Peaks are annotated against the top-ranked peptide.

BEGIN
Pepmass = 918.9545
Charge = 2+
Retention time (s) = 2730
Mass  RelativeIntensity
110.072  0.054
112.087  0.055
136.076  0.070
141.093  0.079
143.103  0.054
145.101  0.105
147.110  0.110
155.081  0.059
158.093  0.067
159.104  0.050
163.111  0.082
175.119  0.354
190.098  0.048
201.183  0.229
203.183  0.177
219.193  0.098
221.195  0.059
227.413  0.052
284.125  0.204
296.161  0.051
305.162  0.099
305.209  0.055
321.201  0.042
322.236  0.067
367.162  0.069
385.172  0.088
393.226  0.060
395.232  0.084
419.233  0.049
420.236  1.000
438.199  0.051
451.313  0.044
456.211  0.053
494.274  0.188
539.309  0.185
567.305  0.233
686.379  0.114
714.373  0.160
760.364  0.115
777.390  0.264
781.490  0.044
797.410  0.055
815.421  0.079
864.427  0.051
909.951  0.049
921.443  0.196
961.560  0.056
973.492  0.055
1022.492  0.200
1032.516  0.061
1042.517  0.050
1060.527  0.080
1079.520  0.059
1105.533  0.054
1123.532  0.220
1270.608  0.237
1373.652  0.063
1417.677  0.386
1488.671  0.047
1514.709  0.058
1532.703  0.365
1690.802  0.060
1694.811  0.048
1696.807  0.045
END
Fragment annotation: 112.09: imm R-17; 155.08: internal-PG; 158.09: y1-17; 175.12: y1; 284.13: internal-PGE; 305.16: y2-17; 385.17: internal-PGET; 393.23: y3; 420.24: b1; 456.21: internal-PGETA; 494.27: y4; 539.31: a2; 567.31: b2; 686.38: a3; 714.37: b3; 760.36: y7-17; 777.39: y7; 797.41: b4-18; 815.42: b4; 864.43: y8; 909.95: p-18^2; 921.44: y9; 973.49: b6; 1022.49: y10; 1042.52: b7-18; 1060.53: b7; 1105.53: y11-18; 1123.53: y11; 1270.61: y12; 1417.68: y13
Sequence: (itraq8)-DFFTTGSPGETAFR (confidence 99%)
PTMs: an iTRAQ 8-plex tag on the N-terminus; Cleavages seen: 10 of 13; Measured neutral mass: 1835.894 Da; Order not fixed by the main ion series: P8-E10, A12-F13

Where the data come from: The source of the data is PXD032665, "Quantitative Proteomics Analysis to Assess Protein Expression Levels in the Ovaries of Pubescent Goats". Origin (species): Capra hircus. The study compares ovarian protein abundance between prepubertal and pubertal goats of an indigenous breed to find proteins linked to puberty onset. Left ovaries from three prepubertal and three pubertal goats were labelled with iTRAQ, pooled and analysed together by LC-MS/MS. Recorded for this sample: strain: Anhui white goat; material: ovary; itraq mix: prepubertal and pubertal ovaries. The protease here was trypsin. MS instrument: Q Exactive HF.